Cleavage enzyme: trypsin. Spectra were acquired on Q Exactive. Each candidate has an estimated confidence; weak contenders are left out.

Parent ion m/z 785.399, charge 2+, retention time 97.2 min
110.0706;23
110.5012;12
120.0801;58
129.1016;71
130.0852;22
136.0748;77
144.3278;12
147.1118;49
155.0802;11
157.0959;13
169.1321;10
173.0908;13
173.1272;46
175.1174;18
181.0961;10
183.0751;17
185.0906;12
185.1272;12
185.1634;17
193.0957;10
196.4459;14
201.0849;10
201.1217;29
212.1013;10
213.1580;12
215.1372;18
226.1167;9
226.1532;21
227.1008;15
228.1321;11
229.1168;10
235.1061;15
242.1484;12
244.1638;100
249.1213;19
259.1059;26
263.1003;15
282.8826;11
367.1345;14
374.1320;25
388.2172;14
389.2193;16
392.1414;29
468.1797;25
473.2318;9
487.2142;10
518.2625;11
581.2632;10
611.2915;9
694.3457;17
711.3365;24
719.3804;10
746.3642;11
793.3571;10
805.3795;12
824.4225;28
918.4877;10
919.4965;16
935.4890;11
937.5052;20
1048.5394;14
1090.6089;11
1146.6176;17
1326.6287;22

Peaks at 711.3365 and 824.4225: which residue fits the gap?
Observed 113.0860, residue mass 113.0841, matched to leucine or isoleucine (L/I).

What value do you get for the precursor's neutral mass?
Subtract 1.00728 from the m/z and multiply the result by 2: 1568.783 Da.

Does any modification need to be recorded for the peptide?
Modifications to report: none.

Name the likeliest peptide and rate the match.
1. EFDIQLLTHNDPK, 99%

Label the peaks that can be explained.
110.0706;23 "H immonium"
110.5012;12 "?"
120.0801;58 "F immonium"
129.1016;71 "y1-18"
130.0852;22 "y1-17"
136.0748;77 "?"
144.3278;12 "?"
147.1118;49 "y1"
155.0802;11 "?"
157.0959;13 "?"
169.1321;10 "?"
173.0908;13 "?"
173.1272;46 "?"
175.1174;18 "?"
181.0961;10 "?"
183.0751;17 "?"
185.0906;12 "?"
185.1272;12 "?"
185.1634;17 "?"
193.0957;10 "?"
196.4459;14 "?"
201.0849;10 "?"
201.1217;29 "?"
212.1013;10 "?"
213.1580;12 "?"
215.1372;18 "?"
226.1167;9 "?"
226.1532;21 "y2-18"
227.1008;15 "?"
228.1321;11 "?"
229.1168;10 "?"
235.1061;15 "?"
242.1484;12 "?"
244.1638;100 "y2"
249.1213;19 "a2"
259.1059;26 "b2-18"
263.1003;15 "?"
282.8826;11 "?"
367.1345;14 "internal-HND"
374.1320;25 "b3-18"
388.2172;14 "?"
389.2193;16 "?"
392.1414;29 "b3"
468.1797;25 "internal-THND"
473.2318;9 "y4"
487.2142;10 "b4-18"
518.2625;11 "?"
581.2632;10 "?"
611.2915;9 "?"
694.3457;17 "?"
711.3365;24 "y6"
719.3804;10 "?"
746.3642;11 "b6"
793.3571;10 "?"
805.3795;12 "?"
824.4225;28 "y7"
918.4877;10 "?"
919.4965;16 "y8-18"
935.4890;11 "?"
937.5052;20 "y8"
1048.5394;14 "y9-17"
1090.6089;11 "?"
1146.6176;17 "?"
1326.6287;22 "b11"

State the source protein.
Glutamate--cysteine ligase regulatory subunit (gclm, A0A671VHV3), residues 208 to 220.